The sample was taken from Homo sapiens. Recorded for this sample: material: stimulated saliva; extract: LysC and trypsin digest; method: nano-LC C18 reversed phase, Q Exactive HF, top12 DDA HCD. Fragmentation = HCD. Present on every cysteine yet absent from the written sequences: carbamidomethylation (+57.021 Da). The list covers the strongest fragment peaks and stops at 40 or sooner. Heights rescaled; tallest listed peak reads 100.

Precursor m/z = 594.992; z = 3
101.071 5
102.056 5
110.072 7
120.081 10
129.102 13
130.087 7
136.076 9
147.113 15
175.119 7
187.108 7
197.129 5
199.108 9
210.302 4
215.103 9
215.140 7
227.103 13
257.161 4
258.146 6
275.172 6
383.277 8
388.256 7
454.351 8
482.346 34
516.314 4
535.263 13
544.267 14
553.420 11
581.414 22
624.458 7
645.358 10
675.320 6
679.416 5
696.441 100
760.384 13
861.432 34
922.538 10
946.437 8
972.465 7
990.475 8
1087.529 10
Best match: RLLVVDPETDEQLQK 99%
Molecular formula: C77H131N21O27 | Theoretical neutral mass: 1781.9523 Da | Share of listed intensity explained: 86% | Cleavages seen: 12 of 14 | Protein match: Na(+)/H(+) exchange regulatory cofactor NHE-RF1 (NHERF1, O14745) | Protein positions: 87-101 | Taxon: Homo sapiens | Neutral mass: 1781.954 Da | Residues whose order the peaks leave open: R1-L3
Peak identities:
* 147.113 = y1 +K
* 275.172 = y2 +Q
* 388.256 = y3 +L
* 516.314 = y4 +Q
* 645.358 = y5 +E
* 760.384 = y6 +D
* 861.432 = y7 +T
* 990.475 = y8 +E
* 1087.529 = y9 +P
* 544.267 = y9²⁺
* 383.277 = b3 +RLL
* 482.346 = b4 +V
* 581.414 = b5 +V
* 696.441 = b6 +D
* 922.538 = b8 +PE
* 129.102 = y1-H2O
* 130.087 = y1-NH3
* 257.161 = y2-H2O
* 258.146 = y2-NH3
* 972.465 = y8-H2O
* 535.263 = y9-H2O²⁺
* 679.416 = b6-NH3
* 454.351 = a4
* 553.420 = a5
* 187.108 = int(VD-CO)
* 199.108 = int(PE-CO)
* 215.103 = int(VD)
* 227.103 = int(PE)
* 101.071 = Q immonium
* 102.056 = E immonium